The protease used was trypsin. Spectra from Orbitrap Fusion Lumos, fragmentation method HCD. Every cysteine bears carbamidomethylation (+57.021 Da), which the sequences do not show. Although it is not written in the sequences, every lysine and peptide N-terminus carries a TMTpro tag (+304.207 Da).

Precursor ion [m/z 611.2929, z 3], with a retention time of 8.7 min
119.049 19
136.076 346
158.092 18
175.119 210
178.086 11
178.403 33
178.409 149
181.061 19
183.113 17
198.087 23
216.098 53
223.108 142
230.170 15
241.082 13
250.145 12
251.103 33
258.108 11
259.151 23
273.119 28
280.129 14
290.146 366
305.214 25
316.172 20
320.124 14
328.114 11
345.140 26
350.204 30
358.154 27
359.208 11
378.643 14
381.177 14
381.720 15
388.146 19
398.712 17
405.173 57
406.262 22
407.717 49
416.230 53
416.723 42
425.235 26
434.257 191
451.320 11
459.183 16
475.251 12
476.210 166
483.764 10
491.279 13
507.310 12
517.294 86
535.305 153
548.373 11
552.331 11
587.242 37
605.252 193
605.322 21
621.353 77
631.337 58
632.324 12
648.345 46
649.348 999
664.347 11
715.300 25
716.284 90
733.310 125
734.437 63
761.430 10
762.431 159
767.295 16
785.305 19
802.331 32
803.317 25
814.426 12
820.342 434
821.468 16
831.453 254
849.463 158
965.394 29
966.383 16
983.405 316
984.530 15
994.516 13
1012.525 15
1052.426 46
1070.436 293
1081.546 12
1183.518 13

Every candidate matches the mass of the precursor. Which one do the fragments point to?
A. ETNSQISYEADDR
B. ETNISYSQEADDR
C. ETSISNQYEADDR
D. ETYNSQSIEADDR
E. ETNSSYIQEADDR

ETNISYSQEADDR, labeled B.

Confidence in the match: 99%
Peak assignments: 649.348 b3, 820.342 y7, 290.146 y2, 136.076 imm. Y, 983.405 y8, 1070.436 y9, 831.453 b5-H2O, 175.119 y1, 605.252 y5, 434.257 b1, 476.210 y4, 762.431 b4, 849.463 b5, 535.305 b2, 223.108 internal-SY-CO, 733.310 y6, 716.284 y6-NH3, 517.294 b2-H2O, 621.353 a3, 734.437 a4, 631.337 b3-H2O, 405.173 y3, 216.098 internal-TN, 1052.426 y9-H2O, 587.242 y5-H2O, 251.103 internal-SY, 802.331 y7-H2O, 965.394 y8-H2O, 273.119 y2-NH3, 358.154 y6-H2O++, 345.140 internal-SQE, 715.300 y6-H2O, 305.214 tag ion, 803.317 y7-NH3, 198.087 internal-TN-H2O, 406.262 a1, 388.146 y3-NH3, 158.092 y1-NH3, 966.383 y8-NH3, 459.183 y4-NH3, 821.468 a5, 1012.525 b6, 984.530 a6, 994.516 b6-H2O, 1183.518 y10, 632.324 b3-NH3, 1081.546 b7-H2O, 507.310 a2, 258.108 internal-QE